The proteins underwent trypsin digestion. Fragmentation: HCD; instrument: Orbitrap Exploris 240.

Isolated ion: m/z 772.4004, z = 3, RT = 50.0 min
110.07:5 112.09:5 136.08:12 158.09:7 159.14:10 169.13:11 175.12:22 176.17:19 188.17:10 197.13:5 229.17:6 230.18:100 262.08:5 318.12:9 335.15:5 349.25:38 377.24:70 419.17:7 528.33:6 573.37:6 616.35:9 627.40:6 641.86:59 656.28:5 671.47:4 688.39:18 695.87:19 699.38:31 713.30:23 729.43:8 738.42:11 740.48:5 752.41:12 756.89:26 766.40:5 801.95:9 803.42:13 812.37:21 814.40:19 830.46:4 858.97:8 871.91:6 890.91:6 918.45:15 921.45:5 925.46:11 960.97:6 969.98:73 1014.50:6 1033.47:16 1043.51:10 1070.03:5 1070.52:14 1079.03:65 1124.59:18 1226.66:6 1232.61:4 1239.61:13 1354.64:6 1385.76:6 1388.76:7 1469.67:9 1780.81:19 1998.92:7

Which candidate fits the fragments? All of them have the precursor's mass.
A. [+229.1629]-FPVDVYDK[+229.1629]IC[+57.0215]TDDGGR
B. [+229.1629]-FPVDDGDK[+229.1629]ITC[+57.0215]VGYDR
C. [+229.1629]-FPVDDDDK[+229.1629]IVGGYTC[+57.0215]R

(C)

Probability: 90%
Ion assignments:
969.98  y(15)++
377.24  b(1)+
641.86  y(9)++
349.25  a(1)+
699.38  y(10)++
756.89  y(11)++
713.30  y(6)+
175.12  y(1)+
812.37  y(7)+
814.40  y(12)++
695.87  b(8)++
688.39  b(4)+
1033.47  b(7)+
918.45  b(6)+
803.42  b(5)+
136.08  Y immonium
752.41  b(9)++
925.46  y(8)+
169.13  internal PV-CO
318.12  y(2)-NH3+
801.95  b(10)++
858.97  b(12)++
419.17  y(3)-NH3+
158.09  y(1)-NH3+
871.91  y(13)++
573.37  b(3)+
960.97  y(15)-H2O++
766.40  p-H2O+++
112.09  R-NH3 immonium
656.28  y(5)+
335.15  y(2)+
921.45  y(14)++
262.08  internal TC[+57.0215]
197.13  internal PV
830.46  b(11)++